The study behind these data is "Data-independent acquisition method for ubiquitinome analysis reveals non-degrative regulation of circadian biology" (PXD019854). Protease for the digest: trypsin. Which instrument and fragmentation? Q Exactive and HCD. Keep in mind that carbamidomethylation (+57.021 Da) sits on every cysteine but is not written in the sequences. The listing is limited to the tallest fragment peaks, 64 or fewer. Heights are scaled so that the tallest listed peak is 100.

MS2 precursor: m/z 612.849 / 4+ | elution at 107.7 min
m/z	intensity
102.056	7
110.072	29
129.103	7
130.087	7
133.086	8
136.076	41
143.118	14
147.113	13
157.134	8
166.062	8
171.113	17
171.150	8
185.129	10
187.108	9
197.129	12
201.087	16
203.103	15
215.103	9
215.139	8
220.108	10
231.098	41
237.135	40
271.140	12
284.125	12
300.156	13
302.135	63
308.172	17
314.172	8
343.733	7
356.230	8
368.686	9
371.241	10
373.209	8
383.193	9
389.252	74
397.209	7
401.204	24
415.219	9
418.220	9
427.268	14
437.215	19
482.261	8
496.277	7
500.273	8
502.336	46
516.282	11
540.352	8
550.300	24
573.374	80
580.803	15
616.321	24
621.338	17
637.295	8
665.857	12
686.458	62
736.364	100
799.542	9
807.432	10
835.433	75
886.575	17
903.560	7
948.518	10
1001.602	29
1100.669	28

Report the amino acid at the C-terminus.
Lysine, i.e. K.

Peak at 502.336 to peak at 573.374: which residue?
Here the gap is 71.038, a match for alanine (A) with its residue mass of 71.037.

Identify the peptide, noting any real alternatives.
VHAELADVLTEAVVDSILAIK[GG]K
Chance of being right: 0.99
Alternative assignments: -

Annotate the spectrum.
102.056 imm. E
110.072 imm. H
129.103 y1-H2O
130.087 y1-NH3
143.118 int. AV-CO
147.113 y1
157.134 int. LA-CO
171.113 int. AV
185.129 int. LA
187.108 int. DV-CO
197.129 int. LT-H2O
201.087 int. AE
203.103 int. TE-CO
215.103 int. DV
215.139 int. LT
231.098 int. TE
237.135 b2
284.125 int. TEA-H2O
300.156 int. LAD
302.135 int. TEA
308.172 b3
314.172 int. AEL
343.733 y5 2+
356.230 int. IK[GG]
368.686 b7 2+
371.241 y2-H2O
389.252 y2
401.204 int. TEAV
415.219 int. LTEA
418.220 b8 2+
427.268 int. AIK[GG]
437.215 b4
502.336 y3
516.282 b10-H2O 2+
540.352 int. LAIK[GG]
550.300 b5
573.374 y4
580.803 b11-H2O 2+
616.321 b12-H2O 2+
621.338 b6
665.857 b13-H2O 2+
686.458 y5
736.364 b7
799.542 y6
835.433 b8
886.575 y7
948.518 b9
1001.602 y8
1100.669 y9

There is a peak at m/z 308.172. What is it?
The ion at m/z 308.172 is b3, corresponding to the first 3 residues (VHA), charge 1+.

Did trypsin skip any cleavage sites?
No missed sites.